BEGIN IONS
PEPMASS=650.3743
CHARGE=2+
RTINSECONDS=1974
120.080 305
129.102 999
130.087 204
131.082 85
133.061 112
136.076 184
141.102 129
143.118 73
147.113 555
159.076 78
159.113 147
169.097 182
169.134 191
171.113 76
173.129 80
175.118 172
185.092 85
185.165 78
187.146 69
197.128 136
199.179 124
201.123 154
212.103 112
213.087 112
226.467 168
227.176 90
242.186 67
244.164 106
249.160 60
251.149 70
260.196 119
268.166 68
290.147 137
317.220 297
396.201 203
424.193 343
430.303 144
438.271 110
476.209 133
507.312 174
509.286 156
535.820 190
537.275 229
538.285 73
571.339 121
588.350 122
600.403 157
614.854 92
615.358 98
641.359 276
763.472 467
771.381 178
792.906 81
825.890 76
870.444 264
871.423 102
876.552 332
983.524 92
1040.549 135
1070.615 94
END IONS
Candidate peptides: {"ASAGHIYAVIGLK": "secure"}
Mods: none
Elemental formula: C60H98N16O16
Precursor mass error: -0.5 ppm
Bond coverage: 12 of 12
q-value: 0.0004
Order not shown by the fragments: none
Marked peaks: y1-H2O = 129.10, y1-NH3 = 130.09, a2 = 131.08, imm. Y = 136.08, internal-AV-CO = 143.12, y1 = 147.11, b2 = 159.08, internal-AV = 171.11, b3-H2O = 212.10, y2-H2O = 242.19, internal-HI = 251.15, y2 = 260.20, y3 = 317.22, b5 = 424.19, y4 = 430.30, y9^2+ = 507.31, y10^2+ = 535.82, b6 = 537.28, y11^2+ = 571.34, y6 = 600.40, y12^2+ = 614.85, y12^2+ M+1 = 615.36, precursor-H2O^2+ = 641.36, y7 = 763.47, b8 = 771.38, b9 = 870.44, y8 = 876.55, b10 = 983.52, b11 = 1040.55, y10 = 1070.62

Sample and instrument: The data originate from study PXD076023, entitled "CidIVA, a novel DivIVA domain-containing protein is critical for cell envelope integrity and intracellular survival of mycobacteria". The sample: organism: Mycobacterium smegmatis; material: cell lysate immunoprecipitate; treatment: anti-FLAG pull-down; time: 12 h growth. Enzymatic digestion was performed using trypsin. Fragmentation by HCD; spectra measured on orbitrap.